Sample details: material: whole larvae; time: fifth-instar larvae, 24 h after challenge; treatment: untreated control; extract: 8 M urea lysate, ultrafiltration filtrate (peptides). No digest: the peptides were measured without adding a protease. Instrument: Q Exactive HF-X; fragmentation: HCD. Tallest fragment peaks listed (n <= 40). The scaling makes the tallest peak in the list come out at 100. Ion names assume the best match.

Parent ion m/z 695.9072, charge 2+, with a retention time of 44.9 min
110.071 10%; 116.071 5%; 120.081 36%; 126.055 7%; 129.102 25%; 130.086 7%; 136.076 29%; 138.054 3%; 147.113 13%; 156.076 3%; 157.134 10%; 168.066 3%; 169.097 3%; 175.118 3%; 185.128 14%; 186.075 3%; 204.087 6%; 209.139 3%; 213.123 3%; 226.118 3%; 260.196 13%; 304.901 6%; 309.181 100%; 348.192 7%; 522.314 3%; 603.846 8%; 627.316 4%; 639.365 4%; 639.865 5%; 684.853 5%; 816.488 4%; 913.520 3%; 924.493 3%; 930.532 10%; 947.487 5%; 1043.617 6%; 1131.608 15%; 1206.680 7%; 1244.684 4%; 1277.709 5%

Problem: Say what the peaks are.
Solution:
147.113 y1
260.196 y2
816.488 y7
930.532 y8
1043.617 y9
522.314 y9^2+
1206.680 y10
603.846 y10^2+
1277.709 y11
639.365 y11^2+
185.128 b2
348.192 b3
1131.608 b10
1244.684 b11
129.102 y1-H2O
130.086 y1-NH3
913.520 b8-H2O
157.134 a2
136.076 immonium Y
639.865 y11^2+ 13C

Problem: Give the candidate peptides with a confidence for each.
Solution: IAYLNSRIAELK (0.99)

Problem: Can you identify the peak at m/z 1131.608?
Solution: The signal at m/z 1131.608 is annotated b10: the first 10 residues (IAYLNSRIAE), charge 1+.

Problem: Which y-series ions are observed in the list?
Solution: y1, y2, y7, y8, y9, y10 and y11.

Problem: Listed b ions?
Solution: b2, b3, b10 and b11.